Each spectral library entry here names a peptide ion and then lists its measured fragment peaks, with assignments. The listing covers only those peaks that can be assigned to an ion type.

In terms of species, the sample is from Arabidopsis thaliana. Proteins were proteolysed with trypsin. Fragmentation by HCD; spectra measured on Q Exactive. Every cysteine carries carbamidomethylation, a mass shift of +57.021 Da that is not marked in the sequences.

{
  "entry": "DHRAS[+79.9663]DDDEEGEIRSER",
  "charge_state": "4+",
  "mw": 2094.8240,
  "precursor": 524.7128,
  "productMz": [175.119, 205.100, 253.093, 275.129, 330.693, 332.643, 390.156, 423.725, 439.145, 488.246, 495.959, 500.216, 500.468, 520.207, 520.457, 552.764, 610.279, 615.256, 667.790, 718.732],
  "ab": [9, 8, 9, 8, 35, 11, 8, 31, 12, 15, 31, 82, 100, 41, 41, 21, 26, 14, 9, 11],
  "assignment": ["y_1", "b_3++", "b_2", "b_5-H3PO4++", "y_5++", "b_6-H3PO4++", "b_7-H3PO4++", "y_7++", "b_7++", "y_8++", "y_16++++", "parent-H3PO4++++", "parent-H3PO4++++ M+1", "parent-H2O++++", "parent-NH3++++", "y_9++", "y_10++", "y_15+++", "y_11++", "b_12++"]
}
Probability: 99%

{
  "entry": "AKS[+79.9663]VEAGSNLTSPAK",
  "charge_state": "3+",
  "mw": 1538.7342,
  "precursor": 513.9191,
  "productMz": [169.097, 183.113, 200.139, 201.123, 201.621, 202.082, 215.140, 218.150, 228.135, 297.192, 308.686, 313.169, 315.202, 330.141, 333.645, 356.684, 362.159, 368.229, 384.224, 396.116, 396.667, 402.235, 409.223, 428.729, 453.690, 462.695, 485.270, 497.270, 503.282, 507.916, 519.237, 568.308, 595.245, 616.366, 625.333, 666.289, 712.366, 713.382, 723.308, 730.409, 792.330, 800.418, 810.339, 817.439, 826.404, 857.441, 874.462, 906.375, 924.380, 928.476],
  "ab": [4, 4, 20, 9, 3, 6, 4, 7, 4, 4, 5, 4, 48, 3, 3, 3, 3, 6, 4, 3, 3, 53, 3, 4, 6, 5, 5, 10, 100, 16, 8, 12, 12, 34, 10, 4, 6, 9, 5, 19, 5, 9, 5, 7, 10, 9, 4, 6, 26, 3],
  "assignment": ["int PA", "b_2-NH3", "b_2", "y_2-NH3", "y_4++", "int SN", "int LT", "y_2", "int NL", "y_3-H2O", "y_6++", "b_7-H3PO4++", "y_3", "int AGSN", "b_6++", "b_8-H3PO4++", "b_7++", "b_4-H3PO4", "y_4-H2O", "int S[+79.9663]VE", "b_8-H2O++", "y_4", "y_8++", "y_9-H2O++", "b_9-H2O++", "b_9++", "y_5-H2O", "b_5-H3PO4", "y_5", "parent-H2O+++", "b_10++", "b_6-H3PO4", "b_5", "y_6", "b_7-H3PO4", "b_6", "b_8-H3PO4", "y_7-NH3", "b_7", "y_7", "b_8-H2O", "y_8-NH3", "b_8", "y_8", "b_9-H3PO4", "y_9-NH3", "y_9", "b_9-H2O", "b_9", "y_10-NH3"]
}
Probability: 99%

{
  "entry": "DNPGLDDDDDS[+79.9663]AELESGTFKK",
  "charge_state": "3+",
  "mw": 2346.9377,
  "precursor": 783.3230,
  "productMz": [171.113, 202.082, 212.067, 213.051, 215.139, 230.077, 243.133, 268.165, 275.208, 310.103, 367.124, 383.192, 384.152, 398.714, 422.275, 455.255, 480.208, 497.236, 498.219, 519.777, 580.345, 589.806, 595.236, 613.244, 647.323, 667.377, 696.304, 704.837, 706.963, 744.982, 753.821, 762.347, 777.644, 777.977, 778.410, 796.421, 811.335, 819.858, 868.851, 877.373, 909.503, 917.365, 926.361, 933.918, 962.427, 982.906, 1010.952, 1038.550, 1050.938, 1051.436, 1059.941, 1178.598, 1293.639],
  "ab": [4, 7, 6, 8, 3, 28, 2, 2, 3, 2, 11, 9, 6, 2, 2, 5, 3, 2, 3, 2, 4, 2, 2, 4, 3, 13, 3, 2, 100, 4, 2, 3, 5, 8, 2, 12, 4, 4, 6, 8, 11, 3, 18, 3, 6, 6, 19, 4, 2, 4, 33, 2, 2],
  "assignment": ["int GL", "a_2", "b_2-H2O", "b_2-NH3", "int EL-CO", "b_2", "int EL", "int PGL", "y_2", "b_3-NH3", "b_4-NH3", "int PGLD", "b_4", "y_7++", "y_3", "y_8++", "b_5-NH3", "b_5", "int PGLDD", "y_9++", "y_5", "y_11-H3PO4++", "b_6-NH3", "int PGLDDD", "y_12-H3PO4++", "y_6", "y_12++", "y_13-H3PO4++", "y_19+++", "y_20+++", "y_13++", "y_14-H3PO4++", "parent-NH3+++", "parent-NH3+++ M+1", "y_7-H2O", "y_7", "y_14++", "y_15-H3PO4++", "y_15++", "y_16-H3PO4++", "y_8", "y_16-H2O++", "y_16++", "y_17-H3PO4++", "y_18-H3PO4++", "y_17++", "y_19-H3PO4++", "y_9", "y_19-H2O++", "y_19-NH3++", "y_19++", "y_11-H3PO4", "y_12-H3PO4"]
}
Probability: 99%

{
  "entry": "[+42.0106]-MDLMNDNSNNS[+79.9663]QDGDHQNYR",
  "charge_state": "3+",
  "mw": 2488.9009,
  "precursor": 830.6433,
  "productMz": [174.059, 175.119, 201.123, 229.119, 230.078, 289.085, 338.183, 374.174, 402.169, 445.198, 452.224, 502.713, 533.210, 580.284, 601.252, 658.278, 696.920, 697.254, 715.302, 717.343, 734.619, 758.810, 764.291, 807.803, 815.829, 824.640, 832.372, 855.822, 856.317, 864.824, 873.344, 889.390, 913.831, 922.343, 930.368, 970.354, 979.358, 995.889, 1004.415, 1036.365, 1044.876, 1092.915, 1101.430, 1109.948, 1132.464, 1133.474, 1150.420, 1158.929, 1201.503, 1315.542],
  "ab": [32, 14, 24, 14, 7, 59, 12, 41, 100, 5, 15, 7, 16, 17, 8, 15, 5, 8, 5, 18, 7, 14, 10, 26, 15, 6, 4, 7, 12, 29, 23, 23, 17, 46, 49, 7, 96, 35, 10, 28, 72, 6, 11, 11, 5, 5, 8, 15, 6, 6],
  "assignment": ["b_1", "y_1", "int DL-CO", "int DL", "int ND", "b_2", "y_2", "a_3", "b_3", "y_7++", "y_3", "y_8++", "b_4", "y_4", "y_10-H3PO4++", "y_11-H3PO4++", "y_17+++", "y_17+++ M+1", "y_12-H3PO4++", "y_5", "y_18+++", "y_13-H3PO4++", "y_12++", "y_13++", "y_14-H3PO4++", "parent-H2O+++", "y_6", "y_14-H2O++", "y_14-NH3++", "y_14++", "y_15-H3PO4++", "y_7", "y_15-NH3++", "y_15++", "y_16-H3PO4++", "y_16-H2O++", "y_16++", "y_17-H3PO4++", "y_8", "y_17-NH3++", "y_17++", "y_18-NH3++", "y_18++", "y_19-H3PO4++", "y_9", "y_9 M+1", "y_19-NH3++", "y_19++", "y_10-H3PO4", "y_11-H3PO4"]
}
Probability: 99%